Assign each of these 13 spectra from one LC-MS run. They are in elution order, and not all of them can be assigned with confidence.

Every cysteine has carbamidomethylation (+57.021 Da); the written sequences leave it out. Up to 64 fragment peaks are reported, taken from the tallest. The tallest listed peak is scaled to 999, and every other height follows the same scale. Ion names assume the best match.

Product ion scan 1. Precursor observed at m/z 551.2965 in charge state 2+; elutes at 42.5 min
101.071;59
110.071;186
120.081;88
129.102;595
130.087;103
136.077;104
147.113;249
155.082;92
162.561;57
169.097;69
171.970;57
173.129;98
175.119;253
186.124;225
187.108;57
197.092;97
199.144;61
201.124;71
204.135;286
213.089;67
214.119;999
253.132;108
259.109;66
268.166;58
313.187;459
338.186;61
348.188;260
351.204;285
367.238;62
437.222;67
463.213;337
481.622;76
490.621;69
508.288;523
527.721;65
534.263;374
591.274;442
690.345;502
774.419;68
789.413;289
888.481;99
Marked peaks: 129.10 y1-H2O, 130.09 y1-NH3, 147.11 y1, 186.12 a2, 187.11 y2-NH3, 197.09 b2-NH3, 199.14 int. VV, 204.14 y2, 214.12 b2, 313.19 b3, 348.19 y4, 463.21 y5, 591.27 y7, 690.35 y8, 789.41 y9, 888.48 y10
Candidates:
- VNVVVGAN[+0.9840]GSGK | firm, 99%
Calculated mass: 1100.5826 Da
Explained intensity: 62%
Precursor neutral mass: 1100.578 Da

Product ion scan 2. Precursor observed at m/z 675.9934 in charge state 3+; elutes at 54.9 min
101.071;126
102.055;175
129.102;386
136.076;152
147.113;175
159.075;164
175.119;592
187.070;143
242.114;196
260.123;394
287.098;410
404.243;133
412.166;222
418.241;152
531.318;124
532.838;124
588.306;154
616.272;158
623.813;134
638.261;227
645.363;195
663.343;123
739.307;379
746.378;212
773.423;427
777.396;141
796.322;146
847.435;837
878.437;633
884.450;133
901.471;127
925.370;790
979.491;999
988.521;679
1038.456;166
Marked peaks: 101.07 imm. Q, 102.06 imm. E, 159.08 int. TG, 175.12 y1, 187.07 int. GE, 412.17 b3, 418.24 y3, 531.32 y4, 638.26 b5, 645.36 y5, 739.31 b6, 773.42 y6, 796.32 b7, 884.45 y7-NH3, 901.47 y7, 925.37 b8, 988.52 y8, 1038.46 b9
Candidates:
- HE[+14.0157]MPETGELSQQNIKDR | fair, 80%
- HEMPE[+14.0157]TGELSQQNIKDR | speculative, 5%
- anything else | speculative, 15%
Same sequence; the site is what is uncertain.
Precursor neutral mass: 2024.958 Da

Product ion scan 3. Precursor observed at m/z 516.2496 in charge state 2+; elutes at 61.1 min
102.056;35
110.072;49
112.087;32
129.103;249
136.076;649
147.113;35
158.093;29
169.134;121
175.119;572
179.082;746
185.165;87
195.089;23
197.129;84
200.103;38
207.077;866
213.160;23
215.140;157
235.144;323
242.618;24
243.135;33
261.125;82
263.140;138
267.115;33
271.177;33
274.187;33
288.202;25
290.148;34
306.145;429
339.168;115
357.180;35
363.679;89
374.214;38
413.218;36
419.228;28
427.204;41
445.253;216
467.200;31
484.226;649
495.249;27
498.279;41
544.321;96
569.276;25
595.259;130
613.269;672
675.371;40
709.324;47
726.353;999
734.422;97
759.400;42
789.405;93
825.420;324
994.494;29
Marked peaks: 102.06 imm. E, 110.07 imm. H, 112.09 imm. R-NH3, 136.08 imm. Y, 158.09 y1-NH3, 175.12 y1, 179.08 a1, 185.17 int. VL-CO, 195.09 int. GH, 207.08 b1, 213.16 int. VL, 215.14 int. LE-CO, 242.62 y4^2+, 243.14 int. LE, 290.15 y2, 306.15 b2, 363.68 y6^2+, 413.22 y7^2+, 419.23 b3, 427.20 y3, 467.20 y4-NH3, 484.23 y4, 595.26 y5-H2O, 613.27 y5, 709.32 y6-NH3, 726.35 y6, 825.42 y7
Candidates:
- [+43.0058]-YVLEGHDR | good, 90%
Calculated mass: 1030.4832 Da
Explained intensity: 77%
Precursor neutral mass: 1030.485 Da

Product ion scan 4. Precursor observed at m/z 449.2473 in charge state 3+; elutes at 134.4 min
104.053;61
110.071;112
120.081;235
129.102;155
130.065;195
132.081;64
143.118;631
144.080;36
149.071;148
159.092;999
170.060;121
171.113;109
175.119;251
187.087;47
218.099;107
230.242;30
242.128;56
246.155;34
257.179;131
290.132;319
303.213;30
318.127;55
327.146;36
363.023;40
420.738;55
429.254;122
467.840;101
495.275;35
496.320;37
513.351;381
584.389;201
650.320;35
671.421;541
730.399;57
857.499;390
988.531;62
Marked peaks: 104.05 imm. M, 143.12 a2, 159.09 imm. W, 171.11 b2, 175.12 y1, 257.18 y4^2+, 290.13 int. WM-CO, 303.21 y2, 318.13 int. WM, 420.74 y7-NH3^2+, 429.25 y7^2+, 496.32 y4-NH3, 513.35 y4, 584.39 y5, 671.42 y6, 857.50 y7, 988.53 y8
Candidates:
- GLWMWSAPIKR via the M+1 peak | tentative, 50%
- GLWMWSAPLKR via the M+1 peak | tentative, 50%
The I/L forms fit the peaks equally well.
Precursor neutral mass: 1344.720 Da (M+1 peak)

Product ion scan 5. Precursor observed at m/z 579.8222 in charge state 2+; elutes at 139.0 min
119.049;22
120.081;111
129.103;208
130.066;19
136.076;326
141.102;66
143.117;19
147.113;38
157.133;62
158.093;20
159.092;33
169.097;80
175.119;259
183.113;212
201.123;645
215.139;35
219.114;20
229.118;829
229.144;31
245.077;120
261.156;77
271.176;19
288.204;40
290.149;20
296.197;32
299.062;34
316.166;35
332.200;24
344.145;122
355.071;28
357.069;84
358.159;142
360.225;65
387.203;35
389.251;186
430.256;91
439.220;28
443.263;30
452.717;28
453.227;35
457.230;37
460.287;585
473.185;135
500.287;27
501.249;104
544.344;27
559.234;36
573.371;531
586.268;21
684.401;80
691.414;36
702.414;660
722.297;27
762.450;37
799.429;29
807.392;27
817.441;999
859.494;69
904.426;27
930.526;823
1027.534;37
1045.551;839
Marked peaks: no assignments
Candidates: no confident match
Precursor neutral mass: 1157.630 Da

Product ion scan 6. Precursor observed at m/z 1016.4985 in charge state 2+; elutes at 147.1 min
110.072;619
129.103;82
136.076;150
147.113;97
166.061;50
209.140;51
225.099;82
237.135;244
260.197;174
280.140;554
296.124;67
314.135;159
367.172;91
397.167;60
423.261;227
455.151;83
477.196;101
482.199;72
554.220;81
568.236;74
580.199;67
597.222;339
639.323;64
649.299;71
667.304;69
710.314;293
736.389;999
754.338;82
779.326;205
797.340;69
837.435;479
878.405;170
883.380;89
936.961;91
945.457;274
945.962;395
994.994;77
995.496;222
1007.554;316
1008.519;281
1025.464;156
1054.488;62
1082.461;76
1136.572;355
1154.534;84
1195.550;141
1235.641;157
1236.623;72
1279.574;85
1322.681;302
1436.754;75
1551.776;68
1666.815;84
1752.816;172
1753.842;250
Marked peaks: 110.07 imm. H, 129.10 y1-H2O, 136.08 imm. Y, 147.11 y1, 225.10 int. HS, 260.20 y2, 280.14 b2, 296.12 int. PSE-H2O, 314.14 int. PSE, 367.17 b3, 423.26 y3, 455.15 int. HSDD, 477.20 int. PSEY, 482.20 b4, 597.22 b5, 639.32 y5, 710.31 b6, 736.39 y6, 779.33 b7-H2O, 797.34 b7, 837.44 y7, 878.41 b8-H2O, 936.96 y17-NH3^2+, 945.46 y17^2+, 945.96 y17^2+ 13C, 1007.55 y9, 1025.46 b9, 1082.46 b10, 1136.57 y10, 1195.55 b11, 1235.64 y11, 1322.68 y12
Candidates:
- [+43.0058]-VHSDDLSVEGITPSEYLK | good, 90%
Calculated mass: 2030.9797 Da
Explained intensity: 75%
From protein: Sucrose synthase (SHCRBa_119_B13_R_140, A0A059Q181)
Precursor neutral mass: 2030.982 Da

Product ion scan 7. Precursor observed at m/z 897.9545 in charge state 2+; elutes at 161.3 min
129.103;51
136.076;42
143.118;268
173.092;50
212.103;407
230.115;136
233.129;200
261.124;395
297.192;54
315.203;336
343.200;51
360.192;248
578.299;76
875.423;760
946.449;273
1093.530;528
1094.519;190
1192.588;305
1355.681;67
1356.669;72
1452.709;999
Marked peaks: 136.08 imm. Y, 173.09 b2, 212.10 b3-H2O, 230.12 b3, 233.13 int. PY-CO, 261.12 int. PY, 315.20 a4, 343.20 b4, 360.19 int. PYV, 578.30 int. PYVFA, 875.42 y7, 946.45 y8, 1093.53 y9, 1192.59 y10, 1355.68 y11, 1452.71 y12
Candidates:
- ATGIPYVFAPCVAVCR[+14.0157] | good, 85%
- anything else | speculative, 15%
Calculated mass: 1793.8957 Da
Explained intensity: 88%
Precursor neutral mass: 1793.894 Da

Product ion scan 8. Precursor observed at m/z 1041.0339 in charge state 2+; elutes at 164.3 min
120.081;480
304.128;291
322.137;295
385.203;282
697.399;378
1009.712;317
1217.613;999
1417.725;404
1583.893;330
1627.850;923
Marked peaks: 120.08 imm. F, 304.13 b3-H2O, 322.14 b3, 697.40 y7, 1217.61 y12, 1417.73 y14, 1627.85 y16
Candidates:
- SSFMPISINTGTFPGTPAVR via the M+1 peak | good, 90%
Calculated mass: 2079.0459 Da
Explained intensity: 80%
Precursor neutral mass: 2080.053 Da (M+1 peak)

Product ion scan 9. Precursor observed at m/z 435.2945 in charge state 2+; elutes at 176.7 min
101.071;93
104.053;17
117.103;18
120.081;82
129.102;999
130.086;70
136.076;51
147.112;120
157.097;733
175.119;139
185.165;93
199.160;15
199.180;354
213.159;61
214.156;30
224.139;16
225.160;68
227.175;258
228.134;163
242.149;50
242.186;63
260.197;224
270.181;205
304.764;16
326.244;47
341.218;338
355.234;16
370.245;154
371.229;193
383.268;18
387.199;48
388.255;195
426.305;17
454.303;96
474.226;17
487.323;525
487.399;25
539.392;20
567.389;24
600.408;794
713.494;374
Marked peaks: 129.10 a1, 130.09 y1-NH3, 147.11 y1, 157.10 b1, 199.18 int. LL-CO, 227.18 int. LL, 228.13 int. LN, 242.19 a2, 260.20 y2, 270.18 b2, 341.22 int. LLN, 383.27 b3, 454.30 int. LLLN, 487.32 y4, 600.41 y5, 713.49 y6
Candidates:
- [+43.0058]-LLLLNLK | speculative, 15%
- [+43.0058]-LILLNLK | speculative, 15%
- [+43.0058]-LLILNLK | speculative, 15%
- [+43.0058]-ILILNLK | speculative, 15%
- anything else | tentative, 40%
The I/L forms fit the peaks equally well.
Precursor neutral mass: 868.574 Da

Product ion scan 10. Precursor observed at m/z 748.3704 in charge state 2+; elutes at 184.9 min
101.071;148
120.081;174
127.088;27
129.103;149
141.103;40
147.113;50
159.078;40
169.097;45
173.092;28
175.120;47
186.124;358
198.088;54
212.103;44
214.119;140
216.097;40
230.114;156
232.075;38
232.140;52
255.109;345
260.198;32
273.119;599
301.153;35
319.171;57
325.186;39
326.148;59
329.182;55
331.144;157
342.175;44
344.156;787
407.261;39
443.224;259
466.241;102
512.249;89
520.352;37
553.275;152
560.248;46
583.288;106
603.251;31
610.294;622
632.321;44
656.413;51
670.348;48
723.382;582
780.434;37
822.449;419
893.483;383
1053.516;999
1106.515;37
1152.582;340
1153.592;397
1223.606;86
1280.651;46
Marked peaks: 120.08 imm. F, 159.08 int. TG, 175.12 y1, 198.09 b2-H2O, 212.10 int. TGA-H2O, 216.10 b2, 230.11 int. TGA, 232.08 int. CA, 232.14 y2, 255.11 b3-H2O, 273.12 b3, 319.17 y3, 326.15 b4-H2O, 329.18 int. TGAV, 331.14 int. AVC, 344.16 b4, 443.22 b5, 466.24 y4, 553.28 y5, 603.25 b6, 610.29 y6, 723.38 y7, 822.45 y8, 893.48 y9, 1053.52 y10, 1152.58 y11, 1153.59 y11 13C, 1223.61 y12, 1280.65 y13
Candidates:
- [+43.0058]-ATGAVCAVIGSFSGR | good, 85%
- anything else | speculative, 15%
Calculated mass: 1494.7249 Da
Explained intensity: 81%
Precursor neutral mass: 1494.726 Da

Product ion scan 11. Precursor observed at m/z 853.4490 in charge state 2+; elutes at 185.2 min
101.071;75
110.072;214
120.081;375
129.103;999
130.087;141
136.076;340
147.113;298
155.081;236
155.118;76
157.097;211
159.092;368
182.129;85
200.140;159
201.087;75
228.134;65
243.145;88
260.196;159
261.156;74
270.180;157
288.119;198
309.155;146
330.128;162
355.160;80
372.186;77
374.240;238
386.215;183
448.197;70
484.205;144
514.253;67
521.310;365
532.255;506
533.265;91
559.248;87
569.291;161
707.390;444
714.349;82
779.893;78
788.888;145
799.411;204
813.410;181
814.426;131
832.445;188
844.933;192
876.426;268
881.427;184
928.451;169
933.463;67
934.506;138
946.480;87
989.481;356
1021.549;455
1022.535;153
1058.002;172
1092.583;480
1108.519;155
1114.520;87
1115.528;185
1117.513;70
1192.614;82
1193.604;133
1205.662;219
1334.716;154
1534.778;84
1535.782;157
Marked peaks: 120.08 imm. F, 129.10 y1-H2O, 130.09 y1-NH3, 147.11 y1, 159.09 imm. W, 243.15 b2, 260.20 y2, 330.13 int. AEE, 355.16 b3-NH3, 372.19 b3, 374.24 y3, 448.20 int. WFN, 484.21 b4-NH3, 521.31 y4, 707.39 y5, 844.93 precursor-NH3^2+, 934.51 y7, 1021.55 y8, 1092.58 y9, 1205.66 y10, 1334.72 y11, 1534.78 y13
Candidates:
- [+43.0058]-KAEELASNIWFNLK | good, 85%
- anything else | speculative, 15%
Calculated mass: 1704.8835 Da
Explained intensity: 47%
Precursor neutral mass: 1704.883 Da

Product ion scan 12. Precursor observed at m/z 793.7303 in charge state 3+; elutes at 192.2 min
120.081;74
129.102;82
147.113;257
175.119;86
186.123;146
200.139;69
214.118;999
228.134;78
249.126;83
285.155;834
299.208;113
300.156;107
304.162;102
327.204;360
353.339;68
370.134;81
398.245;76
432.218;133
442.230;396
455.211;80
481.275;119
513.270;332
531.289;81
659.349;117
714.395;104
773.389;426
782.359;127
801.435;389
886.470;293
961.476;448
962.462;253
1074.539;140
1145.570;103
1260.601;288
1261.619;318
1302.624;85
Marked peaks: 120.08 imm. F, 175.12 y1, 186.12 a2, 200.14 int. LN-CO, 214.12 b2, 228.13 int. LN, 285.16 b3, 304.16 y2, 327.20 int. VLN, 398.25 b4, 432.22 y3, 442.23 int. DVLN, 481.28 b5-H2O, 513.27 y4-H2O, 531.29 y4, 659.35 y5, 773.39 y6, 886.47 y7, 1074.54 y20-H2O^2+, 1261.62 b13-H2O, 1302.62 y11
Candidates:
- [+43.0058]-GLAITFVSSASDSDVLNQVQER | good, 85%
- anything else | speculative, 15%
Calculated mass: 2378.1714 Da
Explained intensity: 67%
Precursor neutral mass: 2378.169 Da

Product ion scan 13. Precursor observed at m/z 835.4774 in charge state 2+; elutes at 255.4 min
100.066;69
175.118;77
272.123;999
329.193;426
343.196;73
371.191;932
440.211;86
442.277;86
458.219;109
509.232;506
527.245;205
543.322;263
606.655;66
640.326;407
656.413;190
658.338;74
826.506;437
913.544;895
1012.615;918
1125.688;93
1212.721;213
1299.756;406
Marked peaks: 175.12 y1, 272.12 b2, 329.19 y3, 343.20 a3, 371.19 b3, 440.21 b4-H2O, 442.28 y4, 458.22 b4, 527.25 b5-H2O, 543.32 y5, 640.33 b6-H2O, 656.41 y6, 658.34 b6, 826.51 y8, 913.54 y9, 1012.62 y10, 1125.69 y11, 1212.72 y12, 1299.76 y13
Candidates:
- [+43.0058]-DLVSSLVSGLLTIGPR | good, 85%
- anything else | speculative, 15%
Calculated mass: 1668.9410 Da
Explained intensity: 91%
Precursor neutral mass: 1668.940 Da

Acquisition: enzyme=trypsin. Data were collected on Q Exactive.